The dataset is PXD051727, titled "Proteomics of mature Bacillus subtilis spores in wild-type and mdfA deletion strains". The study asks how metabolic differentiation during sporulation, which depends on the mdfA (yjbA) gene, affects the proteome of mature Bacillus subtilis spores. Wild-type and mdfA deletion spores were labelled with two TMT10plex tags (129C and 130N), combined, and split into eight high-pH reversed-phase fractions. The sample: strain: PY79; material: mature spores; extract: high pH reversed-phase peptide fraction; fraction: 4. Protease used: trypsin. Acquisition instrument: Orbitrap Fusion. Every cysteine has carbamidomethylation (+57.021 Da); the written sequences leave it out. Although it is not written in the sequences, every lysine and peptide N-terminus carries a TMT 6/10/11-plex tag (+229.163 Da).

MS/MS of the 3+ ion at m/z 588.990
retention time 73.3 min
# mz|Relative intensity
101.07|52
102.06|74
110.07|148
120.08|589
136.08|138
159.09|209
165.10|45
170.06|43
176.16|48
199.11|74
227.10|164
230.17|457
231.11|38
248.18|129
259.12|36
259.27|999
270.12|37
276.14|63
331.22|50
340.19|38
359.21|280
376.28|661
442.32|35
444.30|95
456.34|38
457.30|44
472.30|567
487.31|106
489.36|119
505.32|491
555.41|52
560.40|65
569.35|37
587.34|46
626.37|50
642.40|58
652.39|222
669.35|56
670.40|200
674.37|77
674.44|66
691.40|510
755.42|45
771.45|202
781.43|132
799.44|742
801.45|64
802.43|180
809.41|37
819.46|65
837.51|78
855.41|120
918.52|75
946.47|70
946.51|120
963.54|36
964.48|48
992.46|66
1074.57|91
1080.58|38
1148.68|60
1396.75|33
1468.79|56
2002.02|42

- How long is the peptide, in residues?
  Length: 10 residues.

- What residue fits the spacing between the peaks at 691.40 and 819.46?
  Gap 128.06: glutamine (Q), residue mass 128.06.

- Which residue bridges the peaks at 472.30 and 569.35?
  Observed 97.05, residue mass 97.05, matched to proline (P).

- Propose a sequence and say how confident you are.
  ELPTEFQWEK
Certainty: high

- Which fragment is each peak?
  101.07 [imm(Q)], 102.06 [imm(E)], 120.08 [imm(F)], 159.09 [imm(W)], 199.11 [int(PT)], 230.17 [tag ion], 276.14 [int(FQ)], 331.22 [a1], 359.21 [b1], 376.28 [y1], 444.30 [a2], 472.30 [b2], 487.31 [y2-H2O], 505.32 [y2], 569.35 [b3], 642.40 [a4], 652.39 [b4-H2O], 670.40 [b4], 674.37 [y3-NH3], 691.40 [y3], 771.45 [a5], 781.43 [b5-H2O], 799.44 [b5], 801.45 [y4-H2O], 802.43 [y4-NH3], 819.46 [y4], 918.52 [a6], 946.51 [b6], 1074.57 [b7]

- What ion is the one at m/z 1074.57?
  You are looking at b7 at m/z 1074.57, which corresponds to the first 7 residues (ELPTEFQ), charge 1+.

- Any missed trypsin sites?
  No site was missed.

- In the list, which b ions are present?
  b1, b2, b3, b4, b5, b6 and b7.

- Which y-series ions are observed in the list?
  y1, y2, y3 and y4.